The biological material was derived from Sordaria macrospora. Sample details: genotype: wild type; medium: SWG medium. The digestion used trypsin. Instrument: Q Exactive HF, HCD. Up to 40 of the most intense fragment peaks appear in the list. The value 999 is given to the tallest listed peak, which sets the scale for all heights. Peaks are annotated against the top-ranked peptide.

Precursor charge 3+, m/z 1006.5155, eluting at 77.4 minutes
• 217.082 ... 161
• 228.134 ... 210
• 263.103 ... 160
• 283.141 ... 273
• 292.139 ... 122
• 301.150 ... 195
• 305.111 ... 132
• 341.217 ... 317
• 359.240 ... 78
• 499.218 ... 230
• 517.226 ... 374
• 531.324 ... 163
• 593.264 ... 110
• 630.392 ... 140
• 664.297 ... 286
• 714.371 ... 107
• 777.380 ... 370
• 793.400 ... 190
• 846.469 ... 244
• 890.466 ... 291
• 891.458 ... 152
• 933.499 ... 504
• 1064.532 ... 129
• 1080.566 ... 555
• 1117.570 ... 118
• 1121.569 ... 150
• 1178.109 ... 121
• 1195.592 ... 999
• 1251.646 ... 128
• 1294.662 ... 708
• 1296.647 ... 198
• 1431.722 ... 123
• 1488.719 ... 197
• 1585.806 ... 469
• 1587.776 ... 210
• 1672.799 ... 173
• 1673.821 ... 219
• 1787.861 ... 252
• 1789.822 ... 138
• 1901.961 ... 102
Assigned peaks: 359.240 = y3 +ALR, 531.324 = y5 +TA, 630.392 = y6 +V, 846.469 = y8 +SE, 933.499 = y9 +S, 1080.566 = y10 +F, 1195.592 = y11 +D, 1294.662 = y12 +V, 1431.722 = y13 +H, 1585.806 = y15 +PG, 793.400 = y15(2+), 1787.861 = y17 +DS, 1064.532 = y20(2+) +NLI, 217.082 = b2 +TD, 517.226 = b5 +GKD, 664.297 = b6 +F, 777.380 = b7 +L, 890.466 = b8 +I, 499.218 = b5-H2O, 228.134 = internal IN, 263.103 = internal DF, 292.139 = internal PGH, 301.150 = internal DGK, 341.217 = internal LIN
Candidate peptides:
1) TDGKDFLINLIDSPGHVDFSSEVTAALR [99%]
PTMs: none | Chemical formula: C133H209N35O45 | Monoisotopic mass: 3016.5142 Da | Precursor mass error: +3.5 ppm | Intensity explained: 74% | Backbone bonds with an ion: 16 of 27 | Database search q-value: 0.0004 | Source protein: Elongation factor 2 (SMACR_00852, A0A8S9A7J5) | Location: 95-122